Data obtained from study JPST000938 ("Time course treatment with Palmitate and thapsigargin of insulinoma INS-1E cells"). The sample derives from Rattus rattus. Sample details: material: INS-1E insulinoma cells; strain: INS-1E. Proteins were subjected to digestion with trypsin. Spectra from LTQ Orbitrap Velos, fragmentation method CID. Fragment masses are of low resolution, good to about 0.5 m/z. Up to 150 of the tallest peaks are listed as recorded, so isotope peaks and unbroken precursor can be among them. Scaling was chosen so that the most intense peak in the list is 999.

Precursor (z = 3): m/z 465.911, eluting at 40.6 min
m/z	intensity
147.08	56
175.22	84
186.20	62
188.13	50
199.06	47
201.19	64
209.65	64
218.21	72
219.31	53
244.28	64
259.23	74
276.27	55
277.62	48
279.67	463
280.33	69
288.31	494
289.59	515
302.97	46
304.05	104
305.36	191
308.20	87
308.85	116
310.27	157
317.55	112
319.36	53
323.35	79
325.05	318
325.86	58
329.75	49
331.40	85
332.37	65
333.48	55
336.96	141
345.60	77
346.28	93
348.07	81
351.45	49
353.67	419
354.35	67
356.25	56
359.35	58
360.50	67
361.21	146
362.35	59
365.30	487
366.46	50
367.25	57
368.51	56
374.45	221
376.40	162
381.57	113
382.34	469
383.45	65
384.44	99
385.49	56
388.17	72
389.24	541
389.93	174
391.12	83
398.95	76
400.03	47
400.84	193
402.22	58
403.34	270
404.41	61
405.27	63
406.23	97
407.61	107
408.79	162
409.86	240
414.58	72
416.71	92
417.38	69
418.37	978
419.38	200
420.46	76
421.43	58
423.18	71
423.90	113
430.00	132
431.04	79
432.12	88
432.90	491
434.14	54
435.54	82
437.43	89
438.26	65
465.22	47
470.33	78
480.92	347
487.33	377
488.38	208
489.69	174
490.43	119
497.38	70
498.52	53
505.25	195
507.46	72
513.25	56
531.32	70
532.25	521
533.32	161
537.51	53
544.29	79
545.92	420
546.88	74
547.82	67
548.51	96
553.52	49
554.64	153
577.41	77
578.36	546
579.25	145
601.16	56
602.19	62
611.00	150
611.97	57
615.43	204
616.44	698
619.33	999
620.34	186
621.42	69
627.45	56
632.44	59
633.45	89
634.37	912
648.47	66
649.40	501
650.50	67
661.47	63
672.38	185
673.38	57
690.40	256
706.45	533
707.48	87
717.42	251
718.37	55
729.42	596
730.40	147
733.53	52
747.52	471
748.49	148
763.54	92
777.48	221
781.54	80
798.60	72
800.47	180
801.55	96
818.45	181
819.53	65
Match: (itraq8)-LC(cam)AGASEDIR (very strong)
Elemental formula: C50[13C]7H98N17[15N]O20S | Monoisotopic mass: 1394.7131 Da | Cleavages seen: 9 of 9 | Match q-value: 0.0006 | Measured neutral mass: 1394.711 Da | Residues whose order the peaks leave open: none
Peak assignments: y1 at 175.22, y2 at 288.31, y5++ at 310.27, y7++ at 374.45, b5++ at 389.24, y3 at 403.34, y3 isotope at 404.41, y8++ at 409.86, b1 at 418.37, b1 isotope at 419.38, b6++ at 432.90, y9++ at 489.69, y4 at 532.25, y4 isotope at 533.32, b8-H2O++ at 545.92, b2 at 578.36, b2 isotope at 579.25, y5 at 619.33, y5 isotope at 620.34, b3 at 649.40, b3 isotope at 650.50, y6 at 690.40, b4 at 706.45, b4 isotope at 707.48, y7 at 747.52, y7 isotope at 748.49, b5 at 777.48, y8 at 818.45, y8 isotope at 819.53